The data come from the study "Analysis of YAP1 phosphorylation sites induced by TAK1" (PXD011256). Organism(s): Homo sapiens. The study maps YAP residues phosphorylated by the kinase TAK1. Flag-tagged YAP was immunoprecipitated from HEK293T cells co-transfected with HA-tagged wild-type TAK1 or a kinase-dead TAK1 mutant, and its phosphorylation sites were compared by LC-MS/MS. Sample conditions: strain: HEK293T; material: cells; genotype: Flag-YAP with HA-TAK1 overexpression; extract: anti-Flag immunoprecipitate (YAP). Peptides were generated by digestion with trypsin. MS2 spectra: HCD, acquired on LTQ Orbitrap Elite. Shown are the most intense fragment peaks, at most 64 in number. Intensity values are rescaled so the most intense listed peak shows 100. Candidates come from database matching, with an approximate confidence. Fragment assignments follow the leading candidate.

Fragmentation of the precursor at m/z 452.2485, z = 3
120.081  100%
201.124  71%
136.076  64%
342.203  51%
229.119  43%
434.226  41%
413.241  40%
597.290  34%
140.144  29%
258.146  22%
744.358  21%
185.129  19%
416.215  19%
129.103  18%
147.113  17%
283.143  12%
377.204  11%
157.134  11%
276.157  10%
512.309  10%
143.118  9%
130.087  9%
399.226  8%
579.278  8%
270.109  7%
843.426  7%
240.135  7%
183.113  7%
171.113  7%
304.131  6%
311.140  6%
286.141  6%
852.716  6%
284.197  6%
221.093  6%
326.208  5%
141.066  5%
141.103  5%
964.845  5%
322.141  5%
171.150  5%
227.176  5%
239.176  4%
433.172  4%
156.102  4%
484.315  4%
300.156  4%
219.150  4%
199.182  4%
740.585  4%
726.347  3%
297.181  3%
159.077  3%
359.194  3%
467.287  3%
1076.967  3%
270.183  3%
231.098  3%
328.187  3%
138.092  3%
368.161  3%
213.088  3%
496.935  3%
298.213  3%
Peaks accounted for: imm(F) at 120.081, y1-18 at 129.103, y1-17 at 130.087, imm(Y) at 136.076, int GT-18 at 141.066, int AV-28 at 143.118, y1 at 147.113, int LA-28 at 157.134, int GT at 159.077, int AV at 171.113, int LA at 185.129, int LL-28 at 199.182, a2 at 201.124, int TE-18 at 213.088, int YG at 221.093, int LL at 227.176, b2 at 229.119, int TE at 231.098, y2-18 at 258.146, int AVV at 270.183, y2 at 276.157, int FY-28 at 283.143, int LAV at 284.197, int LLA at 298.213, int YGT-18 at 304.131, int FY at 311.140, int YGT at 322.141, b3 at 342.203, y3-18 at 359.194, int FYG at 368.161, y3 at 377.204, b4 at 413.241, y4-18 at 416.215, y4 at 434.226, a5 at 484.315, b5 at 512.309, y5-18 at 579.278, y5 at 597.290, y6-18 at 726.347, y6 at 744.358, y7 at 843.426
Ranked matches: {"DLLAVVFYGTEK": "confident"}
Chemical formula: C64H99N13O19; Precursor mass error: +4.2 ppm; Bonds covered: 10 of 11; Source protein: X-ray repair cross-complementing protein 6 (XRCC6, P12956); Neutral mass: 1353.724 Da; Order taken from the database: D1-L2